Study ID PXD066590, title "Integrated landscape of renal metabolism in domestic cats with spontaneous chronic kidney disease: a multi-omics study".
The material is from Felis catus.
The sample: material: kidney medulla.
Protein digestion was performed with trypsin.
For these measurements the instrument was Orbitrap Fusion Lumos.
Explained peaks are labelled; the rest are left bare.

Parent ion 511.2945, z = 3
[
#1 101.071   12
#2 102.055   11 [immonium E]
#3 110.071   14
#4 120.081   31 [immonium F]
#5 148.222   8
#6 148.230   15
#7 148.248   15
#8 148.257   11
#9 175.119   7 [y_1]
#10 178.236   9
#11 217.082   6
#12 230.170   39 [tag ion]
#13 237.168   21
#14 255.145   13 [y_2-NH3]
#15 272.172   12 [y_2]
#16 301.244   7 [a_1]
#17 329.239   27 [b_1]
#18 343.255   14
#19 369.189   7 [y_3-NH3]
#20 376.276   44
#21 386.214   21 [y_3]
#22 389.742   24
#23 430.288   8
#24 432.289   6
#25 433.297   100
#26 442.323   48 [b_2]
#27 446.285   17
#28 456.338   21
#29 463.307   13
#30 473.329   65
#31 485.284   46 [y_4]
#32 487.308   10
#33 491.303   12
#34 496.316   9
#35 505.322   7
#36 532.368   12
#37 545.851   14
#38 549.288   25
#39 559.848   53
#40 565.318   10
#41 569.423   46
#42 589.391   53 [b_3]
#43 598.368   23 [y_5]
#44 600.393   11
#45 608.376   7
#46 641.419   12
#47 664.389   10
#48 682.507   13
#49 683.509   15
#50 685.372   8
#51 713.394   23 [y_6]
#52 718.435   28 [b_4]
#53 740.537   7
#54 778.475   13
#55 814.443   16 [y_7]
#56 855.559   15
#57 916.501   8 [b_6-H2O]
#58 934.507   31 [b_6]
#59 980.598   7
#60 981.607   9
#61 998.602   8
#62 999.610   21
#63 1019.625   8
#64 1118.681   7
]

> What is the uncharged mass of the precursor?
1530.862 Da, which is the difference m/z − 1.00728 multiplied by 3.

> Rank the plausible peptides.
(+229.16)-VLFETDLVNPR
Match confidence: very strong
Close rivals: n/a